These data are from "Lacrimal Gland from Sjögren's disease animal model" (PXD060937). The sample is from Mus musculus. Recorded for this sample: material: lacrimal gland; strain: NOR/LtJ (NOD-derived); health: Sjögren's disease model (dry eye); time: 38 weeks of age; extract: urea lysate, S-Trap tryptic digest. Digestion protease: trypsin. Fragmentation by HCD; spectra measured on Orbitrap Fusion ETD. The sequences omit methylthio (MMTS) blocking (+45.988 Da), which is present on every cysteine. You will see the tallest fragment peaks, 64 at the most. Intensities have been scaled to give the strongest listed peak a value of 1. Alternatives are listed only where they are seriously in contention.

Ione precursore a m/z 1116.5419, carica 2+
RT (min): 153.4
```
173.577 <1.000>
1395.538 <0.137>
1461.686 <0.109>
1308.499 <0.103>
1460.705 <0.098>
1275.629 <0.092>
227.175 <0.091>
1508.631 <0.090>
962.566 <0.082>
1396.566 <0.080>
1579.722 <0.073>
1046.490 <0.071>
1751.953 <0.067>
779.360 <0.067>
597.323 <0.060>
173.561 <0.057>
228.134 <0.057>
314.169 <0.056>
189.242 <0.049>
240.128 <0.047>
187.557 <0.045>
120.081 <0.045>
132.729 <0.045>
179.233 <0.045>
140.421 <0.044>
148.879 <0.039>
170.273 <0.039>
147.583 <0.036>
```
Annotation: 1308.499: y10 | 1395.538: y11 +S | 1508.631: y12 +I | 227.175: b2 +LL | 120.081: imm. F
Ranked matches:
#1 LLIAELAISACEFMFEETR (possible, 60%)